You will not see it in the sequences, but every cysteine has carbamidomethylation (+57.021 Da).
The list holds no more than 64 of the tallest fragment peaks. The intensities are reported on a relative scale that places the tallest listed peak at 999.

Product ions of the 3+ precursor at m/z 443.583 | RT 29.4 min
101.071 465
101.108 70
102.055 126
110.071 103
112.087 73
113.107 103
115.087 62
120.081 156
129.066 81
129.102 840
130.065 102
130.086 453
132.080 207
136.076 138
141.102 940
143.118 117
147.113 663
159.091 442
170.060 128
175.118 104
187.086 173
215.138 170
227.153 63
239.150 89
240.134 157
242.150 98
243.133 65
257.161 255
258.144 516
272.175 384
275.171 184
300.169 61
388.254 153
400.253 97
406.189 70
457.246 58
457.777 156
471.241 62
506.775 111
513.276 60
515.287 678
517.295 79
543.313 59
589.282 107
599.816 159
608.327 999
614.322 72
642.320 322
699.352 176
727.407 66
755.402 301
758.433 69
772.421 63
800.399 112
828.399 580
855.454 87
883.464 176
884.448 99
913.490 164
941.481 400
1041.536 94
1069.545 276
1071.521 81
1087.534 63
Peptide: LWDRLQELQK (very high, 99%)
Chemical formula: C60H97N17O17 | Calculated mass: 1327.7248 Da | Share of listed intensity explained: 58% | Protein: Formate acetyltransferase (pflB, E6MHQ6) | Location: 47-56 | Observed mass: 1327.727 Da | Order not fixed by the main ion series: L5-Q6
Annotation:
101.071 465 immonium Q
101.108 70 immonium K
102.055 126 immonium E
110.071 103 unknown
112.087 73 immonium R-NH3
113.107 103 unknown
115.087 62 unknown
120.081 156 unknown
129.066 81 unknown
129.102 840 y1-H2O
130.065 102 unknown
130.086 453 y1-NH3
132.080 207 unknown
136.076 138 unknown
141.102 940 unknown
143.118 117 unknown
147.113 663 y1
159.091 442 immonium W
170.060 128 unknown
175.118 104 unknown
187.086 173 unknown
215.138 170 int(EL-CO)
227.153 63 unknown
239.150 89 unknown
240.134 157 unknown
242.150 98 int(LQ)
243.133 65 int(EL)
257.161 255 y2-H2O
258.144 516 y2-NH3
272.175 384 a2
275.171 184 y2
300.169 61 b2
388.254 153 y3
400.253 97 unknown
406.189 70 unknown
457.246 58 unknown
457.777 156 y7++
471.241 62 b7++
506.775 111 y8-NH3++
513.276 60 int(DRLQ)
515.287 678 y8++
517.295 79 y4
543.313 59 unknown
589.282 107 unknown
599.816 159 y9-NH3++
608.327 999 y9++
614.322 72 unknown
642.320 322 unknown
699.352 176 unknown
727.407 66 unknown
755.402 301 unknown
758.433 69 y6
772.421 63 unknown
800.399 112 unknown
828.399 580 unknown
855.454 87 unknown
883.464 176 unknown
884.448 99 unknown
913.490 164 a7
941.481 400 b7
1041.536 94 unknown
1069.545 276 unknown
1071.521 81 unknown
1087.534 63 unknown

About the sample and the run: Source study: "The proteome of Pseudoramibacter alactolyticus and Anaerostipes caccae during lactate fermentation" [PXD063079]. The study covers Anaerostipes caccae and Pseudoramibacter alactolyticus. Experimental condition: material: cells; time: mid-exponential phase. Protein cleavage by trypsin. Spectra were recorded on Q Exactive using HCD fragmentation.